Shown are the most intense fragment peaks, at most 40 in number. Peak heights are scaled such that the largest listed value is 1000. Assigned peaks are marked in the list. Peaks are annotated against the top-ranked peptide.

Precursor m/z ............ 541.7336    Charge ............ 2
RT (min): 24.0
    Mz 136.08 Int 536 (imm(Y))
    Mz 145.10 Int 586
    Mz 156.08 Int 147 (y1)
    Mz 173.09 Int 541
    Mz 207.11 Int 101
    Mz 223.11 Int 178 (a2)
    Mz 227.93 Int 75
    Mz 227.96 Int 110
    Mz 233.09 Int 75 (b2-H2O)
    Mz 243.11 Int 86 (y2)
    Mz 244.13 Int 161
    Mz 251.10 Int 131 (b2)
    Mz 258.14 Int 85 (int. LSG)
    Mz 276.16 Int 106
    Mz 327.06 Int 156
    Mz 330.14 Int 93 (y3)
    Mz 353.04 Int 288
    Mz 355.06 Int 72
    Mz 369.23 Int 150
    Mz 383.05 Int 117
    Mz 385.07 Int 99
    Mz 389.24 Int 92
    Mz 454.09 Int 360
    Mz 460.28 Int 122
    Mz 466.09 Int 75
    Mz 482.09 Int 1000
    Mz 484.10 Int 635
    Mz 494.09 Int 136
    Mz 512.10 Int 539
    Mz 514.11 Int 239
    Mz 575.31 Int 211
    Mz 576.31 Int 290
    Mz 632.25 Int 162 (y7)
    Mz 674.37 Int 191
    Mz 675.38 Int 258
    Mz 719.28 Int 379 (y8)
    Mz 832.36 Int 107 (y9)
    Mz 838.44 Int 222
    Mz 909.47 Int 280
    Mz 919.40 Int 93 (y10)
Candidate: YSLSGGGMSSH
P(correct): 0.99
Modifications: none
Theoretical neutral mass: 1081.4499 Da
Backbone bonds with an ion: 7 of 10
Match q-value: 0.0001
Source protein: Serine/threonine-protein kinase 24 (Stk24, A0AAX6RE54)
Residues: 430-440
Observed mass: 1081.453 Da
Order not fixed by the main ion series: G5-M8

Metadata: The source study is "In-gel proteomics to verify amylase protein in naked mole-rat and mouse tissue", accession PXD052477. The study covers Mus musculus and Heterocephalus glaber. The study asks how naked mole-rat hearts handle glycogen under anoxia and whether amylase protein is present in naked mole-rat and mouse organs. Heart, liver and brain homogenates from both species were separated by SDS-PAGE, and bands in the expected amylase size ranges were excised and analysed by proteomics to verify amylase. Experimental condition: extract: in-gel tryptic digest. Proteins were subjected to digestion with trypsin. The mass spectrometer used was Orbitrap Exploris 480, with HCD as the fragmentation method.